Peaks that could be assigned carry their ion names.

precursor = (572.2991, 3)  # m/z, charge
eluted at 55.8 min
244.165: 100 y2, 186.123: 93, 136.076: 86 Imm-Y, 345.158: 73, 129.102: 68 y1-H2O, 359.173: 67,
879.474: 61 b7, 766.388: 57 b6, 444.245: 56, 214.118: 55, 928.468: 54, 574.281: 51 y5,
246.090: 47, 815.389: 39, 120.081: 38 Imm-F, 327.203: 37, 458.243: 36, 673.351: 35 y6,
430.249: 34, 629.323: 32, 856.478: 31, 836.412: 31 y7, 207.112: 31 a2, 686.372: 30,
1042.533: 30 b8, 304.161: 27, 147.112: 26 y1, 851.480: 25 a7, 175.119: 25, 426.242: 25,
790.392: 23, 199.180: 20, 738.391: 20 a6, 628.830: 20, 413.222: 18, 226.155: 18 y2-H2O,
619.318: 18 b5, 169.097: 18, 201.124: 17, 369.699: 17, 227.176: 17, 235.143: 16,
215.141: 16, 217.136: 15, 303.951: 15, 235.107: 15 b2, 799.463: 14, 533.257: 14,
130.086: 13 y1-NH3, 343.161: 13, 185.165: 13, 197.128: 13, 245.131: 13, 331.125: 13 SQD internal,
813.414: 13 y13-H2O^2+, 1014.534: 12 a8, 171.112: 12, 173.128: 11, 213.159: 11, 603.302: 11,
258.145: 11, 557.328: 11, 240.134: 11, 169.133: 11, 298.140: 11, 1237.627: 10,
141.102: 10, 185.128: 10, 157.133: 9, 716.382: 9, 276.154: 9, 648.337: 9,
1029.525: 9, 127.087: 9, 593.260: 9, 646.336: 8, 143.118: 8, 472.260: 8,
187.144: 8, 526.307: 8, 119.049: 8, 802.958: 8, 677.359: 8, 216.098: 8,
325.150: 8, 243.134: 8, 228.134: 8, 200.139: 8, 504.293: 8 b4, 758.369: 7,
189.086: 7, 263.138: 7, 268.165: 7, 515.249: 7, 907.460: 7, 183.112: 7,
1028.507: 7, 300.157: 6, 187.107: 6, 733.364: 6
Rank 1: AYLRDFIYVSQDPK (confidence 99%)
Molecular formula: C80H119N19O23; Calculated monoisotopic mass: 1713.8726 Da; Share of listed intensity explained: 35%; Cleavages seen: 9 of 13; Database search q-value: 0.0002; Organism: Mus musculus; Measured neutral mass: 1713.875 Da

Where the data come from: Material from Mus musculus was analysed. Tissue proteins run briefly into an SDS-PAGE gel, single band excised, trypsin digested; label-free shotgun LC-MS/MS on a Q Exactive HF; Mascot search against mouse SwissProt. Protease: trypsin. The fragmentation method was HCD, and the measurements were made on Q Exactive HF.